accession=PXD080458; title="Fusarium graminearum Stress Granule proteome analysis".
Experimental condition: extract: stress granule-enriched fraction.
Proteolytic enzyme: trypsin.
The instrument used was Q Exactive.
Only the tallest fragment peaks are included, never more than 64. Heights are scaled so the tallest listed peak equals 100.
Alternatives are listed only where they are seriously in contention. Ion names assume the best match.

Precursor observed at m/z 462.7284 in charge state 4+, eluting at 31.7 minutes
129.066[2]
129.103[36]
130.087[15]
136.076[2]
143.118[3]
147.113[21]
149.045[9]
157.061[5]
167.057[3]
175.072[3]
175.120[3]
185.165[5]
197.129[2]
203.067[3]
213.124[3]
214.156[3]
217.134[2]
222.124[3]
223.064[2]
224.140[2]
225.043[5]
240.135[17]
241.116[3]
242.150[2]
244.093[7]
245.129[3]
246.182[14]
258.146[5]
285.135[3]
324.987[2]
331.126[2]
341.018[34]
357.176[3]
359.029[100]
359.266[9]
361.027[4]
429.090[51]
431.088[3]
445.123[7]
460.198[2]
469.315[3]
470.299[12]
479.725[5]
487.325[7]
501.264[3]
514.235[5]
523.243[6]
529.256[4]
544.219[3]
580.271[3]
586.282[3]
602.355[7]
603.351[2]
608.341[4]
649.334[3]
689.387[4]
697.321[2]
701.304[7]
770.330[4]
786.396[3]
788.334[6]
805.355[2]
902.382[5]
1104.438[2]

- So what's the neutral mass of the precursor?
  It comes to 1846.884 Da, via (m/z − 1.00728) × 4.

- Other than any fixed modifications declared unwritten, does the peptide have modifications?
  Yes, the peptide carries deamidation on N8.

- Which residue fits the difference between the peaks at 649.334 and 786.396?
  Observed difference: 137.062. Matching residue: histidine (H). Residue mass: 137.059.

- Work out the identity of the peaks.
  y1-H2O = 129.10 | y1-NH3 = 130.09 | y1 = 147.11 | b2-H2O = 240.14 | b2-NH3 = 241.12 | y2 = 246.18 | b2 = 258.15 | internal SDQ = 331.13 | internal DQL = 357.18 | y3 = 359.27 | y4-H2O = 469.32 | y4-NH3 = 470.30 | b8^2 = 479.73 | y4 = 487.33 | b9-H2O^2 = 514.24 | b9^2 = 523.24 | internal PFFH = 529.26 | b10^2 = 580.27 | internal PFFHG = 586.28 | y5 = 602.36 | b5 = 649.33 | y6 = 689.39 | internal PFFHGN(deam) = 701.30 | b6 = 786.40

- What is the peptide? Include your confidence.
  KEPFFHGN(deam)SNSDQLVK
Confidence: 95%
Lower-ranked matches: none close